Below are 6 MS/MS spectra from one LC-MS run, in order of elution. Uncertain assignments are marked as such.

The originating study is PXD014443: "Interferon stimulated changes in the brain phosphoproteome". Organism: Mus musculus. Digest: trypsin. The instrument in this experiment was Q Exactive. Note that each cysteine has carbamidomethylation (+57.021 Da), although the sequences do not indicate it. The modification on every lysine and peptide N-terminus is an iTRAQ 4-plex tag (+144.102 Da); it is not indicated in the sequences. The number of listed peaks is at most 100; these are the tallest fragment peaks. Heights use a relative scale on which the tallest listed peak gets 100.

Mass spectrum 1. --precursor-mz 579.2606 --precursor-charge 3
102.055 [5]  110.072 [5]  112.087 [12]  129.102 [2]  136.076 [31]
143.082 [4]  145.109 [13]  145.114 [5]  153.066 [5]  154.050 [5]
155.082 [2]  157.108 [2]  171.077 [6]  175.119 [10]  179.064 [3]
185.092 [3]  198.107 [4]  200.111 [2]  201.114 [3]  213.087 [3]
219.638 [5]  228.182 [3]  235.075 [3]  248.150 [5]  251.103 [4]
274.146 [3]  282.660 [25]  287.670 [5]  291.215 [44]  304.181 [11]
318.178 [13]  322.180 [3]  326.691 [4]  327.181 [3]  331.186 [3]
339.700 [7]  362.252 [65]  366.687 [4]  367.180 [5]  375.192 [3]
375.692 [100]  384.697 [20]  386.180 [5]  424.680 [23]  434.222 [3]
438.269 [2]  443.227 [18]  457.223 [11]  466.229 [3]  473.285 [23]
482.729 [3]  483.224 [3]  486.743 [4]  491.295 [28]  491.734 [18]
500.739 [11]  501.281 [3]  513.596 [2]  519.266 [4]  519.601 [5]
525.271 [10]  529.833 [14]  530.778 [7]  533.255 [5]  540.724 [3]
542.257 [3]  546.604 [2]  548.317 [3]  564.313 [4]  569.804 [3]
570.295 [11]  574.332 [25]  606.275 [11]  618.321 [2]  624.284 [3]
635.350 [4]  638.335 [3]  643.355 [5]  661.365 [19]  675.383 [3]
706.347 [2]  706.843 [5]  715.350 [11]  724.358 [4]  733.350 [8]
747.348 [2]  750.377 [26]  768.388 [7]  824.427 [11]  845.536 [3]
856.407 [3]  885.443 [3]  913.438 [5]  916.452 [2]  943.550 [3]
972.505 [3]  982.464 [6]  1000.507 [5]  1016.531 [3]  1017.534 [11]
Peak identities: 102.055: immonium E, 110.072: immonium H, 112.087: immonium R-NH3, 136.076: immonium Y, 145.109: cleaved tag, 219.638: b2^2, 235.075: int SM[+15.9949], 248.150: b3^2, 251.103: int YS, 282.660: b4-H3PO4^2, 291.215: y1, 318.178: b5-H3PO4^2, 362.252: y2, 375.692: b6-H3PO4^2, 424.680: b6^2, 438.269: b2, 457.223: b7-H3PO4^2, 473.285: y3-H2O, 491.295: y3, 500.739: b8-H3PO4^2, 540.724: b8-H2O^2, 546.604: prec-H3PO4^3, 564.313: b4-H3PO4, 574.332: y4-CH4SO, 635.350: b5-H3PO4, 638.335: y4, 661.365: y5-CH4SO, 750.377: b6-H3PO4, 824.427: y6-CH4SO, 913.438: b7-H3PO4
Proposed peptides:
* HRGS[+79.9663]ADYSM[+15.9949]EAK (confident)
Mods: phosphorylation on S4 and oxidation on M9
Molecular formula: C63[13C]6H111N20[15N]2O26PS
Calculated monoisotopic mass: 1734.7640 Da
Backbone bonds with an ion: 7 of 11

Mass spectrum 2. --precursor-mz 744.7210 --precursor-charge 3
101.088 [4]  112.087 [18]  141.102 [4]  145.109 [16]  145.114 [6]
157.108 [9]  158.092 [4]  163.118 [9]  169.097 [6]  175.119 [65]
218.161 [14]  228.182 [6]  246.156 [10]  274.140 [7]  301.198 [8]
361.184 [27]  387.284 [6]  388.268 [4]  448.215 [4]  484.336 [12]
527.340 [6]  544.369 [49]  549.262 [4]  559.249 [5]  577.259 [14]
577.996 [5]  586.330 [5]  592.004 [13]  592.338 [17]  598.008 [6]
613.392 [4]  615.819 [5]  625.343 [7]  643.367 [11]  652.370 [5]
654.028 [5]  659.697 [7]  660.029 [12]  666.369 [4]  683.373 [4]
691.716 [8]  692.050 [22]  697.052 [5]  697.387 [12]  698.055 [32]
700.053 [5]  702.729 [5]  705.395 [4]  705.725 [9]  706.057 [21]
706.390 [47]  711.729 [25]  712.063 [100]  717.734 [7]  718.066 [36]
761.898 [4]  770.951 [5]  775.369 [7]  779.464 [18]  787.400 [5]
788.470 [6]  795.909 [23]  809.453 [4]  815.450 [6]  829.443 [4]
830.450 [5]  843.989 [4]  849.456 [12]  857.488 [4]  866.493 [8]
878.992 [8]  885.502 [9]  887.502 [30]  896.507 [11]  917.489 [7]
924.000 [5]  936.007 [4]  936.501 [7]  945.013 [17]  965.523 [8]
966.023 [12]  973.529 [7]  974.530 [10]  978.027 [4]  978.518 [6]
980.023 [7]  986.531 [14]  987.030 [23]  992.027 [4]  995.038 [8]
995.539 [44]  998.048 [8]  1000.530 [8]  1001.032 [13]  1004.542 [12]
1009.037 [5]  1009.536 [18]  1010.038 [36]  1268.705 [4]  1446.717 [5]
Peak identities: 112.087: immonium R-NH3, 145.109: cleaved tag, 157.108: y1-H2O, 158.092: y1-NH3, 175.119: y1, 218.161: a1, 246.156: b1, 361.184: b2, 448.215: b3, 527.340: y3-NH3, 544.369: y3, 549.262: a4, 559.249: b4-H2O, 577.259: b4, 586.330: int SEKP, 613.392: y4-H3PO4, 625.343: b8^2, 643.367: y10-H3PO4^2, 712.063: prec-H3PO4^3, 779.464: y11-H3PO4^2, 795.909: b12-H3PO4^2, 843.989: y12-H3PO4^2, 849.456: b5, 885.502: y7-H3PO4, 887.502: y13-H3PO4^2, 945.013: y14-H3PO4^2
Proposed peptides:
* TDSEKPFRGSQS[+79.9663]PKR (confident)
Mods: phosphorylation on S12
Molecular formula: C84[13C]9H155N27[15N]3O31P
Calculated monoisotopic mass: 2231.1425 Da
Backbone bonds with an ion: 8 of 14

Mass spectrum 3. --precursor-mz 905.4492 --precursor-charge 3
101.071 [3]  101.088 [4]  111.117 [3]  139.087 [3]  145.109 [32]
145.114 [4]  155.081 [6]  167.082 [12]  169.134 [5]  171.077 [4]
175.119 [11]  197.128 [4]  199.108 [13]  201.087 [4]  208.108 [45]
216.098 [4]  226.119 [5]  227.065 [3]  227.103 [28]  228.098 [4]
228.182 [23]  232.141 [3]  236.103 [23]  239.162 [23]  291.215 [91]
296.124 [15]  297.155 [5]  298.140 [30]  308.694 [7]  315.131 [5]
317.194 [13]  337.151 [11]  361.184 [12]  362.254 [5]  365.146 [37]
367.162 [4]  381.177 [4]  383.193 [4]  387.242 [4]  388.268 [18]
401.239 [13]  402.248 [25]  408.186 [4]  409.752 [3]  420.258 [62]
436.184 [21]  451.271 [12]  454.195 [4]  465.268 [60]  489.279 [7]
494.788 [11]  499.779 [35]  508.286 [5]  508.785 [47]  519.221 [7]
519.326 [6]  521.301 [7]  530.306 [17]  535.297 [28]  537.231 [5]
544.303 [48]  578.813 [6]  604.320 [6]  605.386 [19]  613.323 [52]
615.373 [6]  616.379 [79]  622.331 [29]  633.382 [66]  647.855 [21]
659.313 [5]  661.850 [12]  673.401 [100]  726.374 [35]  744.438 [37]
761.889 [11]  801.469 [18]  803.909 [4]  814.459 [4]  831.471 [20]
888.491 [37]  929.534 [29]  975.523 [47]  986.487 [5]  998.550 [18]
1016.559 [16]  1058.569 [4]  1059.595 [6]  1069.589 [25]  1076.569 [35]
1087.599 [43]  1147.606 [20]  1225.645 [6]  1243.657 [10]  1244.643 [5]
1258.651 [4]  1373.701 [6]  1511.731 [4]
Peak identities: 101.071: immonium Q, 145.109: cleaved tag, 155.081: int GP, 169.134: int PV-CO, 197.128: int PV, 199.108: int PE-CO, 201.087: int EA, 216.098: int QS, 226.119: int AGP, 227.103: int PE, 232.141: b1, 291.215: y1, 297.155: int PAQ, 298.140: int PEA, 308.694: y4^2, 317.194: b3^2, 361.184: b2, 383.193: int GPVE, 401.239: b5^2, 402.248: y2-H2O, 420.258: y2, 465.268: b6^2, 499.779: b7-H2O^2, 508.785: b7^2, 519.326: y3, 535.297: b8-H2O^2, 544.303: b8^2, 578.813: b9-H3PO4^2, 605.386: a3, 615.373: b3-H2O, 616.379: y4, 622.331: b10-H3PO4^2, 633.382: b3, 673.401: y5, 744.438: y6, 801.469: b5, 831.471: y7, 888.491: y8, 929.534: b6, 975.523: y9, 998.550: b7-H2O, 1016.559: b7, 1058.569: y10-H2O, 1069.589: b8-H2O, 1076.569: y10, 1087.599: b8, 1147.606: y11, 1243.657: b10-H3PO4, 1258.651: y12-H2O, 1373.701: y13
Proposed peptides:
* SEKPAQSAS[+79.9663]SPEATSGSAGPVEK (tentative)
* SEKPAQSASS[+79.9663]PEATSGSAGPVEK (tentative)

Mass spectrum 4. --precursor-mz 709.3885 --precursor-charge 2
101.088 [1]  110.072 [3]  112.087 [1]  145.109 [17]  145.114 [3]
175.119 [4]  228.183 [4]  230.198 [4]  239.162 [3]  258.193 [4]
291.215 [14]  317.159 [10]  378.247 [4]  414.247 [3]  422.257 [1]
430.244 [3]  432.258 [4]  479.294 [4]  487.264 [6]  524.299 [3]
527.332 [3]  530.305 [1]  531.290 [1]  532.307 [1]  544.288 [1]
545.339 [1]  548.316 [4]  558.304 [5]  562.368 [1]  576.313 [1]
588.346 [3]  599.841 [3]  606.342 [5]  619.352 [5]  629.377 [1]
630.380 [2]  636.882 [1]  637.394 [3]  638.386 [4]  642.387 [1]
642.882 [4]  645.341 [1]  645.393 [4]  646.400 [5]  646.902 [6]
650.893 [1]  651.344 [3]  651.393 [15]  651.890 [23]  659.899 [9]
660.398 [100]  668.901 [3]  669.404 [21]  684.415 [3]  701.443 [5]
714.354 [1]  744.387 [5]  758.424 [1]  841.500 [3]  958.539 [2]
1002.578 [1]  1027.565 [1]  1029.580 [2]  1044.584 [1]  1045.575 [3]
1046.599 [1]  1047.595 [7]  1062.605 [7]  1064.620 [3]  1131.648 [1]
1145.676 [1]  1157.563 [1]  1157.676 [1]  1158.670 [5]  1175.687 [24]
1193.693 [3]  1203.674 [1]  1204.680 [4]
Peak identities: 112.087: immonium R-NH3, 145.109: cleaved tag, 230.198: a1, 258.193: b1, 291.215: y1, 378.247: y2, 414.247: b3-H2O, 432.258: b3, 479.294: y3, 527.332: b4-H2O, 545.339: b4, 548.316: y4-H3PO4, 619.352: y5-H3PO4, 660.398: prec-H3PO4^2, 684.415: b5-NH3, 701.443: b5, 841.500: b7-H3PO4, 1029.580: b9-H3PO4, 1062.605: y9-H3PO4
Proposed peptides:
* LSSLRAS[+79.9663]TSK (confident)
Mods: phosphorylation on S7
Molecular formula: C51[13C]6H105N16[15N]2O21P
Calculated monoisotopic mass: 1416.7581 Da
Backbone bonds with an ion: 7 of 9

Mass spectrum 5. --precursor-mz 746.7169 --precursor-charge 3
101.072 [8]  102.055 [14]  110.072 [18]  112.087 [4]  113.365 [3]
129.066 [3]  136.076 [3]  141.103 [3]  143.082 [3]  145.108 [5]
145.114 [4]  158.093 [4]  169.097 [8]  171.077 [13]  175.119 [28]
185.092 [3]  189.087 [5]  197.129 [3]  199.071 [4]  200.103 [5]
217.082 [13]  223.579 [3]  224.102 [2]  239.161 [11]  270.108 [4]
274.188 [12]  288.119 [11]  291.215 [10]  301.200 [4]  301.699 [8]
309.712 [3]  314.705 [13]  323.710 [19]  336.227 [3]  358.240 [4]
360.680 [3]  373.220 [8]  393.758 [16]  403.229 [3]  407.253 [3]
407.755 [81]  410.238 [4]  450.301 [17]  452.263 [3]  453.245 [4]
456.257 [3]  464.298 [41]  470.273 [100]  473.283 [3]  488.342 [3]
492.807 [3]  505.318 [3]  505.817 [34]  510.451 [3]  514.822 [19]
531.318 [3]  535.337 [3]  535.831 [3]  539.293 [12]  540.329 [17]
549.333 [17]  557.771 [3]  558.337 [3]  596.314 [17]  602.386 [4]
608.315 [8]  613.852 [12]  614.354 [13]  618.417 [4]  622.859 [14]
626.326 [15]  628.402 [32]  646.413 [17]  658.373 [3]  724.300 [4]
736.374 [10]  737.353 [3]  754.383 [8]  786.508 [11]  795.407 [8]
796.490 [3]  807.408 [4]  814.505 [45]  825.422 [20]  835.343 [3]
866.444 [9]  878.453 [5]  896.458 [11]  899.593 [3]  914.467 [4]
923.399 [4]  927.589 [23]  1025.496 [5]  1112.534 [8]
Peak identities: 101.072: immonium Q, 102.055: immonium E, 112.087: immonium R-NH3, 141.103: int PA-CO, 143.082: int AA, 145.108: cleaved tag, 158.093: y1-NH3, 169.097: int PA, 171.077: int TS-H2O, 175.119: y1, 189.087: int TS, 199.071: int SE-H2O, 200.103: int AQ, 217.082: int SE, 270.108: int SEA-H2O, 288.119: int SEA, 314.705: b4-H2O^2, 323.710: b4^2, 373.220: y3, 407.755: b6^2, 452.263: y4-H2O, 453.245: y4-NH3, 464.298: b7^2, 470.273: y4, 488.342: b2, 505.817: b8-H2O^2, 514.822: b8^2, 539.293: y5-H3PO4, 549.333: b9-H2O^2, 558.337: b9^2, 613.852: b10-H2O^2, 614.354: b10-H2O^2+i, 618.417: a4, 622.859: b10^2, 626.326: y6-H3PO4, 628.402: b4-H2O, 646.413: b4, 658.373: b11^2, 724.300: y6, 754.383: y7-H3PO4, 786.508: a6, 796.490: b6-H2O, 814.505: b6, 825.422: y8-H3PO4, 835.343: y7-NH3, 896.458: y9-H3PO4, 899.593: a7, 923.399: y8, 927.589: b7, 1025.496: y10-H3PO4, 1112.534: y11-H3PO4
Proposed peptides:
* AKGTPALTSEAAQSS[+79.9663]PPTR (confident)
Mods: phosphorylation on S15
Molecular formula: C86[13C]6H157N26[15N]2O34P
Calculated monoisotopic mass: 2237.1297 Da
Backbone bonds with an ion: 12 of 18

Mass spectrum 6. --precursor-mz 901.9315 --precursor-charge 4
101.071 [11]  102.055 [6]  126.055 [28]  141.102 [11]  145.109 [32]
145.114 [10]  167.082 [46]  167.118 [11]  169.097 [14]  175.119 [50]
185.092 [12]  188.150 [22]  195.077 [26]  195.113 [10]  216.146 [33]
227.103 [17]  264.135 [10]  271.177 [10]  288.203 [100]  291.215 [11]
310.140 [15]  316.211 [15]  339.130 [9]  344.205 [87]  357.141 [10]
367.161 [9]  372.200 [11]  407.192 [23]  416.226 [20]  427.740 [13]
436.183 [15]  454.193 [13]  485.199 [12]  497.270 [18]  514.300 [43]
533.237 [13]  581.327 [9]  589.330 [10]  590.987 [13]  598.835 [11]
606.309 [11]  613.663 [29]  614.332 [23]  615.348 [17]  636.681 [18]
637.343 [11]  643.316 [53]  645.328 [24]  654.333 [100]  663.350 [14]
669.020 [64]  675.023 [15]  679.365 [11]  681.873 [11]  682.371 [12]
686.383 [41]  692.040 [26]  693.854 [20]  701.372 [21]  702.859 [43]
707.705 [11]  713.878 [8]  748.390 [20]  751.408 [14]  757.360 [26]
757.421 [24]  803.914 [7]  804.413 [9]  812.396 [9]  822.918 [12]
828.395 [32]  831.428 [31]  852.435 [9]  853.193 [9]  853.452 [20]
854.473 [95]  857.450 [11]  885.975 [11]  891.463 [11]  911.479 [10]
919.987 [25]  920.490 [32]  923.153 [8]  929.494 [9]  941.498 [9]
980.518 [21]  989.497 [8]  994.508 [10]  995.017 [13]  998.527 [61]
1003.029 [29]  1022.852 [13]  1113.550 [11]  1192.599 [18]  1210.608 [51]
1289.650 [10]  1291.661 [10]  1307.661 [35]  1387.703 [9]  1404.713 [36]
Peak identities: 101.071: immonium Q, 102.055: immonium E, 141.102: int AP-CO, 145.109: cleaved tag, 167.082: int PS-H2O, 167.118: int PP-CO, 169.097: int AP, 175.119: y1, 185.092: int PS, 188.150: a1, 195.113: int PP, 216.146: b1, 227.103: int PE, 271.177: y2-NH3, 288.203: y2, 310.140: int PPD, 316.211: a2, 344.205: b2, 357.141: int PDGS, 367.161: int PPDG, 407.192: int PPPD, 427.740: y8^2, 454.193: int PPDGS, 485.199: int PSDNA, 497.270: y4-NH3, 514.300: y4, 615.348: y5, 643.316: b5, 645.328: y13-H2O^2, 654.333: y13^2, 686.383: y6, 693.854: y14-H2O^2, 702.859: y14^2, 757.360: b6, 757.421: y7, 828.395: b7, 854.473: y8, 919.987: b14-H3PO4^2, 920.490: b14-H3PO4^2+i, 941.498: y9, 980.518: y10-H2O, 998.527: y10, 1113.550: y11, 1192.599: y12-H2O, 1210.608: y12, 1289.650: y13-H2O, 1307.661: y13, 1404.713: y14
Proposed peptides:
* AQPSDNAPEKGNKS[+79.9663]PS[+79.9663]PPPDGSPAATPEIR (confident)
Mods: phosphorylation on S14 and phosphorylation on S16
Molecular formula: C139[13C]9H240N41[15N]3O56P2
Calculated monoisotopic mass: 3603.6973 Da
Backbone bonds with an ion: 18 of 29